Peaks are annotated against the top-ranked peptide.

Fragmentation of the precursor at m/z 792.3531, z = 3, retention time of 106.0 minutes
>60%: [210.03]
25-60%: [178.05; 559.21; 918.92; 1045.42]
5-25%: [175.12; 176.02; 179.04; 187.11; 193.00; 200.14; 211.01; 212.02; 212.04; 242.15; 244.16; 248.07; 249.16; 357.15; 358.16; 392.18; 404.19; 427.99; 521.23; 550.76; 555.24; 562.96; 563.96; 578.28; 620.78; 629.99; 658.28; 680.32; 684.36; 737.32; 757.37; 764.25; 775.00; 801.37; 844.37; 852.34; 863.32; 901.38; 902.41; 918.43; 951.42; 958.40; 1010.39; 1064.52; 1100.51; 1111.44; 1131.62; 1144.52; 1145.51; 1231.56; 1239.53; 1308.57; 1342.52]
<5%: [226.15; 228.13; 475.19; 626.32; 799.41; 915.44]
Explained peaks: 357.15 [y3+ +NSH], 559.21 [y5+ +SD], 658.28 [y6+ +V], 844.37 [y7+ +W], 901.38 [y8+ +G], 958.40 [y9+ +G], 1045.42 [y10+ +S], 1144.52 [y11+ +V], 248.07 [b2+ +SC[Carbamidomethyl]], 475.19 [b5+ +GGL], 799.41 [b8+ +KPV], 1100.51 [b11+ +DEG], 550.76 [b11++], 1231.56 [b12+ +M], 228.13 [internal-GGL]
Matches:
  SC[Carbamidomethyl]GGLKPVDEGMVSGGWVSDNSH - confident, 99%
Mods: carbamidomethylation on C2
Molecular formula: C98H151N29O36S2
Bonds covered: 12 of 22
Neutral mass: 2374.037 Da
Order not shown by the fragments: S1-C2, G3-L5, K6-V8, D9-G11, S19-D20, N21-H23

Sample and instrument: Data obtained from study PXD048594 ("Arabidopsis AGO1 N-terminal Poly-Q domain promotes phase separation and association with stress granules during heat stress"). The sample was prepared from Arabidopsis thaliana. For digestion, trypsin was used. Spectrometer: Q Exactive Plus.